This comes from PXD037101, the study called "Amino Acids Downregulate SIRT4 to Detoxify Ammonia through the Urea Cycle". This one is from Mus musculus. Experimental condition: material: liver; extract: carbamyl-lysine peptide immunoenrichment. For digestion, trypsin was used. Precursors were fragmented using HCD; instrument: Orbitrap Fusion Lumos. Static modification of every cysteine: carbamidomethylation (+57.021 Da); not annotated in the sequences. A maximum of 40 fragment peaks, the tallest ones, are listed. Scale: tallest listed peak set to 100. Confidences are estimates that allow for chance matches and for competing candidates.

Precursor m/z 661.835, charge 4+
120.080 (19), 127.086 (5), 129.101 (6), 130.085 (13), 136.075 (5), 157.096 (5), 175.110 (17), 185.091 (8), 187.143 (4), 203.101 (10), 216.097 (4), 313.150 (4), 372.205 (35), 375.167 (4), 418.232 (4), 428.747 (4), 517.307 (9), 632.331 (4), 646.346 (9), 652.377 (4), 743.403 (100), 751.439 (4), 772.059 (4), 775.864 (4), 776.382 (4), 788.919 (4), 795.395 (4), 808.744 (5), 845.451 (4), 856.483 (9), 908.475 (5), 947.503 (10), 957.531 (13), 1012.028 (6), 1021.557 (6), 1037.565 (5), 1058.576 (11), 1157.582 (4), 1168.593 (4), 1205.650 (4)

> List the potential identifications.
TTQSGFEGFLKDQFTTLPEVKDR [high]

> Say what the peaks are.
743.403 y6+; 372.205 y6++; 120.080 Imm-F; 175.110 a2+; 957.531 y8+; 1058.576 y9+; 203.101 b2+; 947.503 y16++; 517.307 y4+; 856.483 y7+; 646.346 y5+; 185.091 b2-H2O+; 1012.028 y17++; 1157.582 y20++; 1205.650 y10+; 788.919 y13++; 845.451 y14++; 772.059 y20+++; 216.097 internal QS; 313.150 b3-H2O+; 428.747 y7++

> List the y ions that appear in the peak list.
y4, y5, y6, y7, y8, y9, y10, y13, y14, y16, y17 and y20.

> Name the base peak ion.
m/z 743.403: y6+, the last 6 residues (PEVKDR), charge 1+.

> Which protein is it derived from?
Uricase (Uox, P25688), residues 165 to 187.

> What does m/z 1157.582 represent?
The identity of the m/z 1157.582 peak is y20++: the last 20 residues (SGFEGFLKDQFTTLPEVKDR), charge 2+.